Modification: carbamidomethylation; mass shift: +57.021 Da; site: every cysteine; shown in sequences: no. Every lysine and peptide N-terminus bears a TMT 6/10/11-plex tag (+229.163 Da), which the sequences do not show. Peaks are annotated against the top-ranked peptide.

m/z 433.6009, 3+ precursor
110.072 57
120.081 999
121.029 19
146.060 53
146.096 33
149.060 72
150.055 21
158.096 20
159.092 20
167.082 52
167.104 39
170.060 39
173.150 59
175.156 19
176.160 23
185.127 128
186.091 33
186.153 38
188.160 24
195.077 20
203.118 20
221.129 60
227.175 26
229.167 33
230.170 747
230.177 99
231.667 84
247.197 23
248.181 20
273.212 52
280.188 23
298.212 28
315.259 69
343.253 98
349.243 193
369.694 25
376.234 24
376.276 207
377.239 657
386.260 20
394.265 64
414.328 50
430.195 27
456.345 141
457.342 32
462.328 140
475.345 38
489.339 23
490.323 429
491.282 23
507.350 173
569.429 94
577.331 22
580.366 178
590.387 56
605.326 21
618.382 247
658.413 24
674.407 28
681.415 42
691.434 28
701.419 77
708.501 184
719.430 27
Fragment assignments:
120.081  Imm-F
230.170  intact tag
349.243  a1
376.276  y1
377.239  b1
462.328  a2
490.323  b2
580.366  y3
590.387  a3
618.382  b3
681.415  y4
691.434  a4
701.419  b4-H2O
719.430  b4
Matches: {"FIQTFGK": "good, 95%"}
Error: +0.7 ppm; From protein: DNA-dependent protein kinase catalytic subunit (PRKDC, P78527); Position in protein: 3632-3638; Observed mass: 1297.781 Da

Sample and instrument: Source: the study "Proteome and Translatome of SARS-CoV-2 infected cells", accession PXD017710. The analysed material came from Homo sapiens. Recorded for this sample: run type: fraction series; material: cells; fraction: 8. Enzyme: trypsin. Fragmentation by HCD; spectra measured on Q Exactive HF.